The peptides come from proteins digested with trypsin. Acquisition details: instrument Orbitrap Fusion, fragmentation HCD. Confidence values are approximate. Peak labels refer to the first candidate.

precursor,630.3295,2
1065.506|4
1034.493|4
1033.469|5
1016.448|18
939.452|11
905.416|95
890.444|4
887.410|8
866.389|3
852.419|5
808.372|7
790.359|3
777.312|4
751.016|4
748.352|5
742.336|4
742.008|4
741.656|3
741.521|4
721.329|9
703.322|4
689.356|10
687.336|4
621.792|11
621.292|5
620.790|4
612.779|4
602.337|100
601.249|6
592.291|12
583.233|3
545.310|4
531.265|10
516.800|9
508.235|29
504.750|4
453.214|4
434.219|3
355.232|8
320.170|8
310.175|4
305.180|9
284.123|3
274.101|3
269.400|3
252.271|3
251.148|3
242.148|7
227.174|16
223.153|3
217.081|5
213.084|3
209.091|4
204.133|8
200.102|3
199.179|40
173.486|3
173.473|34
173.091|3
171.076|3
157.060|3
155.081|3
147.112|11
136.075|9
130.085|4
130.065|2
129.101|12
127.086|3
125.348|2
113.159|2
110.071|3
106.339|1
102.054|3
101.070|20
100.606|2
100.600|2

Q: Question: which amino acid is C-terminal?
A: K = lysine.

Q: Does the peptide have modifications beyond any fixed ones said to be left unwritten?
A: No.

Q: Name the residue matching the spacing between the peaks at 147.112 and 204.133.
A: It works out to 57.021, which fits glycine (G) (residue mass 57.021).

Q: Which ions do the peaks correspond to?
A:
| m/z | ion |
|---|---|
| 905.42 | y_9 |
| 199.18 | a_2 |
| 508.24 | y_10-H2O^2 |
| 101.07 | imm. Q |
| 1016.45 | y_10-NH3 |
| 227.17 | b_2 |
| 592.29 | y_6 |
| 129.10 | y_1-H2O |
| 147.11 | y_1 |
| 305.18 | y_3 |
| 721.33 | y_7 |
| 204.13 | y_2 |
| 887.41 | y_9-H2O |
| 355.23 | b_3 |
| 242.15 | int IQ |
| 217.08 | int SE |
| 1033.47 | y_10 |
| 453.21 | y_9^2 |
| 703.32 | y_7-H2O |
| 130.09 | y_1-NH3 |
| 790.36 | y_8-H2O |
| 274.10 | int SEG |
| 434.22 | y_4 |
| 102.05 | imm. E |

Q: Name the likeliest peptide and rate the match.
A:
#1 IIQPSEGTETGK (99%)

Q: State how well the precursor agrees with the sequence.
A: From the calculated m/z, 630.3275, an error of +3.1 ppm follows.

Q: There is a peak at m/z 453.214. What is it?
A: The signal at m/z 453.214 is annotated y_9^2: the last 9 residues (PSEGTETGK), charge 2+.